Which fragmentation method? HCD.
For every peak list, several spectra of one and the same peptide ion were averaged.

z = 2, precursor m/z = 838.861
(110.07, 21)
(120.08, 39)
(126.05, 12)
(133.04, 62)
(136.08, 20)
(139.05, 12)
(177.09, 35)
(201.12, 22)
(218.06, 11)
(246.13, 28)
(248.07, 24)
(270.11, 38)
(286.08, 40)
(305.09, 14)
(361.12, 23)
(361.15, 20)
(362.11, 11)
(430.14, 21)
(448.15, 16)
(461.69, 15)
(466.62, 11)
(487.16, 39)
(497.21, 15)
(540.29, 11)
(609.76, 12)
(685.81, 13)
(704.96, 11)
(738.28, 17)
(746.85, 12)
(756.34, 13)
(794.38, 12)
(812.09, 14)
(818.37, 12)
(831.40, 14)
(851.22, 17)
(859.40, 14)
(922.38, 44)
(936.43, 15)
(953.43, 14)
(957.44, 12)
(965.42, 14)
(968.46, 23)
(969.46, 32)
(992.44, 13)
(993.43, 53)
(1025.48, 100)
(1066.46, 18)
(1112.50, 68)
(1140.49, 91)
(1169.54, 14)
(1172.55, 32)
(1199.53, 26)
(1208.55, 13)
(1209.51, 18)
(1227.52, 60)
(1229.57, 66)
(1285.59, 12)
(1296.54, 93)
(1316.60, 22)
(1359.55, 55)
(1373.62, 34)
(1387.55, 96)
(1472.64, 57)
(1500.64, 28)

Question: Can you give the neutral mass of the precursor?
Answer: The calculation (m/z − 1.00728) × 2 returns 1675.707 Da.

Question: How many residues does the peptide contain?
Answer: Length: 16 residues.

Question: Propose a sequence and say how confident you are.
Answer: [Acetyl]-TC[Carbamidomethyl]GSGFGGRAFSC[Carbamidomethyl]ISA (99%)

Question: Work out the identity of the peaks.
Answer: 120.08 -> F immonium | 133.04 -> C(cam) immonium | 177.09 -> y2 | 201.12 -> internal-IS | 218.06 -> internal-C[Carbamidomethyl]G | 248.07 -> internal-SC[Carbamidomethyl] | 286.08 -> b2-H2O | 305.09 -> internal-C[Carbamidomethyl]GS | 361.12 -> b3 | 361.15 -> internal-SC[Carbamidomethyl]I | 362.11 -> internal-C[Carbamidomethyl]GSG | 430.14 -> b4-H2O | 448.15 -> b4 | 461.69 -> b9++ | 487.16 -> b5-H2O | 497.21 -> b10++ | 922.38 -> b9 | 965.42 -> a10 | 968.46 -> y9 | 993.43 -> b10 | 1025.48 -> y10 | 1112.50 -> a11 | 1140.49 -> b11 | 1172.55 -> y11 | 1199.53 -> a12 | 1209.51 -> b12-H2O | 1227.52 -> b12 | 1229.57 -> y12 | 1316.60 -> y13 | 1359.55 -> a13 | 1373.62 -> y14 | 1387.55 -> b13 | 1472.64 -> a14 | 1500.64 -> b14

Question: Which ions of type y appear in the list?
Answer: y2, y9, y10, y11, y12, y13 and y14.

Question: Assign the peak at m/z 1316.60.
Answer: m/z 1316.60 is due to y13, that is, the last 13 residues (SGFGGRAFSCISA), charge 1+.

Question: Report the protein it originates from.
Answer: Keratin, type II cuticular Hb1 (KRT81, Q14533), residues 2 to 17.

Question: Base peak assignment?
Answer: What appears at m/z 1025.48 is y10, namely the last 10 residues (GGRAFSCISA), charge 1+.